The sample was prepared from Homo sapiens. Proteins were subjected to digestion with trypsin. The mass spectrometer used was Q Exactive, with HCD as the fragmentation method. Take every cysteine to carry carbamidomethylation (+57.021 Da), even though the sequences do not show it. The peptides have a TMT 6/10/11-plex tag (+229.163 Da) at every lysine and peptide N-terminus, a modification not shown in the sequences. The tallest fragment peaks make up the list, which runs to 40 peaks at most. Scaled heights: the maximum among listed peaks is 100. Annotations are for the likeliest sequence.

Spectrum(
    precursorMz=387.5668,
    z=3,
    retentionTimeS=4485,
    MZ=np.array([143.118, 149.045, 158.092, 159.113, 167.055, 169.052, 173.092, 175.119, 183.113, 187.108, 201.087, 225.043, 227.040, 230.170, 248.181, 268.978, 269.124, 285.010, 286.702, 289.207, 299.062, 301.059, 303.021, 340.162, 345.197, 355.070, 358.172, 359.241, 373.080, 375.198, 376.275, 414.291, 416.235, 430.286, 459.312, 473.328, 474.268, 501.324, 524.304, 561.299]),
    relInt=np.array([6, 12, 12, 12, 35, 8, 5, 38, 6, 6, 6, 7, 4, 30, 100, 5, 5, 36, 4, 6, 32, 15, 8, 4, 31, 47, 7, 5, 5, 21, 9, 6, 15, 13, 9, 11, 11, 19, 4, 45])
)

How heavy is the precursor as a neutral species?
Subtract 1.00728 from the m/z and multiply the result by 3: 1159.679 Da.

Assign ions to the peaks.
y(1)-NH3: 158.092
y(1): 175.119
intact tag: 230.170
y(3)-NH3: 358.172
y(3): 375.198
b(2): 430.286
a(3): 473.328
y(4): 474.268
b(3): 501.324
y(5): 561.299

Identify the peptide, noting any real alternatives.
ISAVSVAER
ID confidence: 99%

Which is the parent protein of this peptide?
ATP-dependent RNA helicase A (DHX9, Q08211), residues 448 to 456.

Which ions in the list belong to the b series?
b2 and b3.

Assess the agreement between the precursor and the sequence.
+1.9 ppm, based on a calculated m/z of 387.5661.